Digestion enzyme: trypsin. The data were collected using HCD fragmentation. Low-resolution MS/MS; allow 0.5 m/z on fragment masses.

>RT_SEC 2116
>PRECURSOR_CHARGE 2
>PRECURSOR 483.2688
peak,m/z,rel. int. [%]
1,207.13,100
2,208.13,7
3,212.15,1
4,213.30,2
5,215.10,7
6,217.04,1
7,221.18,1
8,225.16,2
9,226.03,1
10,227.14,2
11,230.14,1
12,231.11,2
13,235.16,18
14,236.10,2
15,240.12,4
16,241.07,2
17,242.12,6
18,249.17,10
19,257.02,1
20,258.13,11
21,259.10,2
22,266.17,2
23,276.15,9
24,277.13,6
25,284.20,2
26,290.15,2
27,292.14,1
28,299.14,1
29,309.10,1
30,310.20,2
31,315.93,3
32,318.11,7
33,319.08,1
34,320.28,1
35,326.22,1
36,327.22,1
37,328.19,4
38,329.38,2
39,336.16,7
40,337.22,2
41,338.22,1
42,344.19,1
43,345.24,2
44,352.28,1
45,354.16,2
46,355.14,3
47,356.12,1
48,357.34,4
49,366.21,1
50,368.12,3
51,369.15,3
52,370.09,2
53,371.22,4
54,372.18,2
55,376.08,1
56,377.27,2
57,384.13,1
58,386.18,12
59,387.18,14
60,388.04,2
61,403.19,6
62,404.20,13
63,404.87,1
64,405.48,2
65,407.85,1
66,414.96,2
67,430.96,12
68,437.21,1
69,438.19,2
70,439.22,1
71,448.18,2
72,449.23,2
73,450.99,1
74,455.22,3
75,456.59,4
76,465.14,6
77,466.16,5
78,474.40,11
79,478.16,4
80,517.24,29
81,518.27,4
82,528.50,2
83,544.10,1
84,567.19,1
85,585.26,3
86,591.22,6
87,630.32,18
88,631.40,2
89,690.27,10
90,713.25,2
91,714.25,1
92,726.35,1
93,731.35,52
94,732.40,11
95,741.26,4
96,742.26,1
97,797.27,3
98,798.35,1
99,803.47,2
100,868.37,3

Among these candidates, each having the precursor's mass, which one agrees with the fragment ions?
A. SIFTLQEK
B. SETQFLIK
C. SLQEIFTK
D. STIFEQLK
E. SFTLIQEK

E, i.e. SFTLIQEK. Count of matched b and y ions: 6 for A, 2 for B, 2 for C, 4 for D and 12 for E.

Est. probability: 0.99
Peak labels: 207.13 (a2) | 235.16 (b2) | 258.13 (y2-H2O) | 276.15 (y2) | 318.11 (b3-H2O) | 336.16 (b3) | 386.18 (y3-H2O) | 387.18 (y3-NH3) | 388.04 (y3-NH3 13C) | 404.20 (y3) | 430.96 (y7-H2O(2+)) | 474.40 (precursor-H2O(2+)) | 517.24 (y4) | 518.27 (y4 13C) | 630.32 (y5) | 631.40 (y5 13C) | 690.27 (b6) | 731.35 (y6) | 732.40 (y6 13C)